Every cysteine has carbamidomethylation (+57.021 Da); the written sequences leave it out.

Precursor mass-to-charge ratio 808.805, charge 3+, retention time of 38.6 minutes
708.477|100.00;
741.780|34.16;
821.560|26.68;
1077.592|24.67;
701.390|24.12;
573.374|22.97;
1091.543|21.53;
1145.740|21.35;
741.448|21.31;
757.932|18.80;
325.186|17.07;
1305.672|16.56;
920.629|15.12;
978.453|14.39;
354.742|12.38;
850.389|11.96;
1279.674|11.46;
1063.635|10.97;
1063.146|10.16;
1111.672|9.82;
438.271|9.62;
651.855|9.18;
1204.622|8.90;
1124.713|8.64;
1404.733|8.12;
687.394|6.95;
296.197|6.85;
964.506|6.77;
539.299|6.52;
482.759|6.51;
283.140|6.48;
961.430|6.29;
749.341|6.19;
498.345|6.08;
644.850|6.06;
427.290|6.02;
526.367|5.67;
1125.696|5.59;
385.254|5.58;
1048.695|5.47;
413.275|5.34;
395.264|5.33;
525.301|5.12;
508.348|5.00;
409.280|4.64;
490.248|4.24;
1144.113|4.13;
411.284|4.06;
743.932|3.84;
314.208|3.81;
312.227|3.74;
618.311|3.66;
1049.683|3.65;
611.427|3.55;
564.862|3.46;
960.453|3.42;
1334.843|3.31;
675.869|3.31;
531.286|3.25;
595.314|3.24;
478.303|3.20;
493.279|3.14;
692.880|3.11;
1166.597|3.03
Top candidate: MAPPGLINKEDIPQVLPILPLR (secure, 99%)
Modifications: none
Formula: C112H190N28O29S
Matched intensity: 51%
Precursor neutral mass: 2423.393 Da
Cleavage: one end was not made by the enzyme
Residues whose order the peaks leave open: M1-A2, P4-D11, P20-R22
Fragment matches: {"PQV internal": 325.19, "y6++": 354.74, "y3": 385.25, "y7++": 411.28, "IPQV internal": 438.27, "PPGLI internal": 478.30, "y4": 498.35, "y10-NH3++": 564.86, "y10++": 573.37, "y5": 611.43, "y6": 708.48, "y20+++": 741.45, "y20+++ isotope": 741.78, "y7": 821.56, "y8": 920.63, "y9": 1048.70, "y19++": 1063.15, "y20++": 1111.67, "y10": 1145.74, "b11": 1166.60, "b12": 1279.67}

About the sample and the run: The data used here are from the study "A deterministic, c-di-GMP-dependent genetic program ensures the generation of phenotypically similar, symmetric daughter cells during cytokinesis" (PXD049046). Material from Myxococcus xanthus was analysed. The protease used was trypsin. Acquired on Orbitrap Exploris 480 with HCD.